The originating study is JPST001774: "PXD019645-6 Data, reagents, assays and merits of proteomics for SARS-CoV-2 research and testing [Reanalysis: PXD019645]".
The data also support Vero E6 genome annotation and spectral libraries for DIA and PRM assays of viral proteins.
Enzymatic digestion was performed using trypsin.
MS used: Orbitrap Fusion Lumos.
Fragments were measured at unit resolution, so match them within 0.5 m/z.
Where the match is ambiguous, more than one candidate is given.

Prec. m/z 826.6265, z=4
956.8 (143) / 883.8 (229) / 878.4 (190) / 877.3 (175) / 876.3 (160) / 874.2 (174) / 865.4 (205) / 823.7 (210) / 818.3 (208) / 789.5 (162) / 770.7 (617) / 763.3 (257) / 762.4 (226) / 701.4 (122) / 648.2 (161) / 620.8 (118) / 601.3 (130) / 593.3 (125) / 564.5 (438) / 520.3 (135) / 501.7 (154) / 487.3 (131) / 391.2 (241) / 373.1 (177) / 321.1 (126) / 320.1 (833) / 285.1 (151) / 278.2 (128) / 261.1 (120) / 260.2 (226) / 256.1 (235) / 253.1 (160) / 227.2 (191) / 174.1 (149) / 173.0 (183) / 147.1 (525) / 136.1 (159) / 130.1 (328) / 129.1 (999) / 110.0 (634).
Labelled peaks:
- immonium H, 110.0
- y1-H2O, 129.1
- immonium Y, 136.1
- y1, 147.1
- b2, 173.0
- y2, 260.2
- b3, 320.1
- y3, 391.2
- y4, 520.3
- y9²⁺, 564.5
- y10²⁺, 620.8
- y5, 648.2
- y6, 763.3
- y13²⁺, 770.7
- y7, 876.3
- a8, 877.3
Proposed sequence: DGM(+15.99)VSFHDNPEKYNNPAMLHNIDQEMLK, 0.90
Mods: oxidation on M3
Elemental formula: C141H215N39O47S3
Monoisotopic mass: 3302.4795 Da
Mass error: -0.8 ppm
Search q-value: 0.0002
Observed mass: 3302.477 Da